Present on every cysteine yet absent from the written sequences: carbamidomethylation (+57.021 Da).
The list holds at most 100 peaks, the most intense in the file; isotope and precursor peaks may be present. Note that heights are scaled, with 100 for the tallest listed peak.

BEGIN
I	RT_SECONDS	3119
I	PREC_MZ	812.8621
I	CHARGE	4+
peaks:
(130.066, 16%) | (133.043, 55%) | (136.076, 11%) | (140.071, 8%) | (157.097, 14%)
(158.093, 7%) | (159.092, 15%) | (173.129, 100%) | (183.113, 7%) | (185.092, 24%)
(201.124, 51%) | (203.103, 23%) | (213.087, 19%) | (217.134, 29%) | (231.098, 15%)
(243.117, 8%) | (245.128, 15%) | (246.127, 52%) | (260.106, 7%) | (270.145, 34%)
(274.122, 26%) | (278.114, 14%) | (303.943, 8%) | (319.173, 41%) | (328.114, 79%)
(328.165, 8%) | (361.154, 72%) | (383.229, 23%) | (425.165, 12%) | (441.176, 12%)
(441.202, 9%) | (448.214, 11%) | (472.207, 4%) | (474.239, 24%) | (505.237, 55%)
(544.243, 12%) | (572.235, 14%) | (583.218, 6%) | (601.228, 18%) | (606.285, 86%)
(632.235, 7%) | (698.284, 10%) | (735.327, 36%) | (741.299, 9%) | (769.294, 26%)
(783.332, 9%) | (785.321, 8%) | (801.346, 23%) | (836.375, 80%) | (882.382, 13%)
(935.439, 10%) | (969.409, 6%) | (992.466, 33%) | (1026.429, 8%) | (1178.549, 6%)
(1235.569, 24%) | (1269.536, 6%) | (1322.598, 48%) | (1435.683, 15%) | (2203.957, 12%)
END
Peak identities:
133.043 C(cam) immonium
157.097 int. GV
158.093 y1-NH3
159.092 W immonium
173.129 a2
183.113 b2-H2O
185.092 int. PS
201.124 b2
203.103 int. TE-CO
213.087 int. PD
217.134 int. PF-CO
231.098 int. TE
245.128 int. PF
246.127 int. CL-CO
260.106 int. VC
274.122 int. CL
319.173 y3
328.114 int. PDD
361.154 b3
425.165 int. PDDP
441.202 int. LPDD
448.214 y4
472.207 int. PSGTE
474.239 b4
505.237 y5
572.235 int. PDDPF
606.285 y6
632.235 int. PSGTEC
735.327 y7
783.332 b7-H2O
801.346 b7
836.375 y8
935.439 y9
992.466 y10
1178.549 y11
1235.569 y12
1322.598 y13
1435.683 y14
2203.957 y21
Sequence: TVCLPDDPFPSGTECHISGWGVTETGEGSR
Confidence in the match: 99%
Other candidates: none
Modified residues: only the fixed ones
Chemical formula: C137H206N38O50S2
Explained intensity: 81%
Observed mass: 3247.419 Da
Residues whose order the peaks leave open: T1-V2, P5-D7, P8-F9, P10-H16, G28-R30

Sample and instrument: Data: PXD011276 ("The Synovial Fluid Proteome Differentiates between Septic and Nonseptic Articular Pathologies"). Source organism: Equus caballus. Experimental condition: material: synovial fluid; health: osteochondrosis; extract: ProteoMiner low-abundance protein enrichment, on-bead tryptic digest. Digestion protease: trypsin. These spectra were measured on Q Exactive.